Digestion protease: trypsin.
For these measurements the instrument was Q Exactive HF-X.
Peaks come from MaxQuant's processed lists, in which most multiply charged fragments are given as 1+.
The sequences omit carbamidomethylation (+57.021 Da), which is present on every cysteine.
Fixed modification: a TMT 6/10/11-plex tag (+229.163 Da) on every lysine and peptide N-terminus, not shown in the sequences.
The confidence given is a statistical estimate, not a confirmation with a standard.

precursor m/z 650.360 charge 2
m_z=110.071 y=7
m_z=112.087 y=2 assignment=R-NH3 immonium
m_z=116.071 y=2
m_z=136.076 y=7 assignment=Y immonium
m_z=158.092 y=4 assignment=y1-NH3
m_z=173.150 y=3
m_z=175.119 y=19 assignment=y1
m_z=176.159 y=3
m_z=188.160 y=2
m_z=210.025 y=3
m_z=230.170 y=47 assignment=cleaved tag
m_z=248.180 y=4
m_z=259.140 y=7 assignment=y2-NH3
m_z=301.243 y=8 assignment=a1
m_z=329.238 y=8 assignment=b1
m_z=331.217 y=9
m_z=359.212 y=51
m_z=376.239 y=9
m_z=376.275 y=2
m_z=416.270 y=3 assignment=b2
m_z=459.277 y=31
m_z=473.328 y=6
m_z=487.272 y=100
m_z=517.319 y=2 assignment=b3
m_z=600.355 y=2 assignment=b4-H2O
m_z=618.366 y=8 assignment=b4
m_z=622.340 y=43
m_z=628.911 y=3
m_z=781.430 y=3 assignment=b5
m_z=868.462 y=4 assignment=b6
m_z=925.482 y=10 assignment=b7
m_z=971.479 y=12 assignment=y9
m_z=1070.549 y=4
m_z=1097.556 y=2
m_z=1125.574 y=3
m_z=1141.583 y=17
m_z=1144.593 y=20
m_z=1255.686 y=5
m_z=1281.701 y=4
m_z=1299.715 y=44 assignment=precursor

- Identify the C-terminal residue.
  That is arginine (R).

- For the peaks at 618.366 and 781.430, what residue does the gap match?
  The peaks are 163.064 apart, matching tyrosine (Y) with residue mass 163.063.

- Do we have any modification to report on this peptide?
  No, none to report.

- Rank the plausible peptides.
  VSTTYSGVTR
Estimated probability: 99%
Next best: n/a